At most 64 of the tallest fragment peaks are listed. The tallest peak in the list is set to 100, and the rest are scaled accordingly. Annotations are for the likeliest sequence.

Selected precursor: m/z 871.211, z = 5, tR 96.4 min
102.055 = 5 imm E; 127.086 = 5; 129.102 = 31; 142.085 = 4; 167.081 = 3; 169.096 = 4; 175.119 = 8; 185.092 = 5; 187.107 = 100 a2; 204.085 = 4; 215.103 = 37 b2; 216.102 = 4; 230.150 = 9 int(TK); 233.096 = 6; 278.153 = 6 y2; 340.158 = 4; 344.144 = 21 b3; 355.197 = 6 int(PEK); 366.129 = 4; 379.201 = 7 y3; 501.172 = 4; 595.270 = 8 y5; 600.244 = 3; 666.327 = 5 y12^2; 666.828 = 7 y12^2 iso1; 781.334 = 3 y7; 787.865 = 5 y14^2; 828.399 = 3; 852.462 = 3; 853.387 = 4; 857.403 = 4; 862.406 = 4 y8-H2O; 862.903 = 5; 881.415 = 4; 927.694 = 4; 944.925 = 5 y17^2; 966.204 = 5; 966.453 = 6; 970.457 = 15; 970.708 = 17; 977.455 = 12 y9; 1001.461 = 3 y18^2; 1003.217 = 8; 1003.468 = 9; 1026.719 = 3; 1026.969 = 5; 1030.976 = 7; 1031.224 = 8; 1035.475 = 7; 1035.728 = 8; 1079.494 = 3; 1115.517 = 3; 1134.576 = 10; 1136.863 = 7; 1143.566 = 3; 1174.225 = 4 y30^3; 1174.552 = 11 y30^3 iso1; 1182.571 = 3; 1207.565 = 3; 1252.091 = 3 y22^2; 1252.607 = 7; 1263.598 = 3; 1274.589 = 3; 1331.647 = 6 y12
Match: DVEMGNSVIEENEM[Oxidation]KKPYQLIAQDNEPEKPVADSETKM
Estimated confidence: tentative, 60%
Other possibilities: DVEM[Oxidation]GNSVIEENEMKKPYQLIAQDNEPEKPVADSETKM, doubtful, 30%
From protein: Excitatory amino acid transporter 1 (Slc1a3, P56564)
Protein's organism: Mus musculus
Neutral mass: 4351.019 Da

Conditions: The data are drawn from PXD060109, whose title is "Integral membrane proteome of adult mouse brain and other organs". The origin of the sample is Mus musculus. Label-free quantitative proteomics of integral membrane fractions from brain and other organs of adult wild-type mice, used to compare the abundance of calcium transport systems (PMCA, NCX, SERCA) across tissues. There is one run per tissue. Sample conditions: genotype: wild type; material: forebrain; extract: integral membrane fraction (carbonate-extracted); time: adult. Protein digestion was performed with trypsin.